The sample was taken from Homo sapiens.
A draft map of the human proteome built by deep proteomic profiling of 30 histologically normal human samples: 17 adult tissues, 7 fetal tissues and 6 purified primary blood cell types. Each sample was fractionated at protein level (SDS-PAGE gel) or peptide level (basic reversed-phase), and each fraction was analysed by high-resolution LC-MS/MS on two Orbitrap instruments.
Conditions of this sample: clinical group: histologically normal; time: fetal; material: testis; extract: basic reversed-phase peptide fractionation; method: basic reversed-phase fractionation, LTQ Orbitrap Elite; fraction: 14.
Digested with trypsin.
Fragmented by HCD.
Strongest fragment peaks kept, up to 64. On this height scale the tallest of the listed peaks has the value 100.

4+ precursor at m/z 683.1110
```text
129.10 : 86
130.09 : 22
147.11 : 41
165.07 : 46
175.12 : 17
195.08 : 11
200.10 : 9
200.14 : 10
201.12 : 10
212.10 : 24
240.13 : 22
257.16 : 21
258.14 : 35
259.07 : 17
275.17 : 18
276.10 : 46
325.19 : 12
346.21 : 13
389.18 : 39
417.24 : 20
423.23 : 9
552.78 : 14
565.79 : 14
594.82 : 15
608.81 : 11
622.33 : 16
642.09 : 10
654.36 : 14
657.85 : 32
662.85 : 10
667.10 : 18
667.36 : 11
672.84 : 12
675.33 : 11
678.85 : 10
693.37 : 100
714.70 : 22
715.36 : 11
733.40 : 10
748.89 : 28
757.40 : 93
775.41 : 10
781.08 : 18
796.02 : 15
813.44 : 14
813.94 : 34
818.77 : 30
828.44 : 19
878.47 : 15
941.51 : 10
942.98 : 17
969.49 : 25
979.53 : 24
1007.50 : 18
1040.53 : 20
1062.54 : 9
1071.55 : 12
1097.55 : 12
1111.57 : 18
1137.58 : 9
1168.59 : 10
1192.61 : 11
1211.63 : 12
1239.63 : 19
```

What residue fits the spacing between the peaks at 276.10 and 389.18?
It works out to 113.08, which fits leucine or isoleucine (L/I) (residue mass 113.08).

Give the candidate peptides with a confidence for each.
M[Oxidation]QLAKKEEELQAALARVEEEAAQK - very high

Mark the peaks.
y13++ = 693.37 | y14++ = 757.40 | y1-H2O+ = 129.10 | b2+ = 276.10 | y1+ = 147.11 | b3+ = 389.18 | y2-NH3+ = 258.14 | y15++ = 813.94 | y12++ = 657.85 | y22+++ = 818.77 | y14-NH3++ = 748.89 | b2-CH4SO+ = 212.10 | y1-NH3+ = 130.09 | y19+++ = 714.70 | y2-H2O+ = 257.16 | y4+ = 417.24 | y21+++ = 781.08 | parent-CH4SO++++ = 667.10 | y2+ = 275.17 | y18++ = 1007.50 | y17++ = 942.98 | b2-NH3+ = 259.07 | y11++ = 622.33 | y16++ = 878.47 | y10++ = 565.79 | y3+ = 346.21 | y19++ = 1071.55 | b11++ = 672.84 | b3-CH4SO+ = 325.19 | b21++ = 1192.61 | y6+ = 675.33 | parent-CH4SO++++ isotope = 667.36 | b10++ = 608.81 | int(AK) = 200.14 | parent-NH3++++ = 678.85 | int(QA) = 200.10 | b7++ = 423.23 | y19-H2O++ = 1062.54

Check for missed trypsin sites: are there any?
The sequence shows 3: after K5, K6 and R16.

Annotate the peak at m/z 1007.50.
The peak at m/z 1007.50 comes from y18++, that is, the last 18 residues (EEELQAALARVEEEAAQK), charge 2+.

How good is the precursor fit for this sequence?
Using the theoretical m/z of 683.1089, one obtains an error of +3.1 ppm.

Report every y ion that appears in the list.
y1, y2, y3, y4, y6, y10, y11, y12, y13, y14, y15, y16, y17, y18, y19, y21 and y22.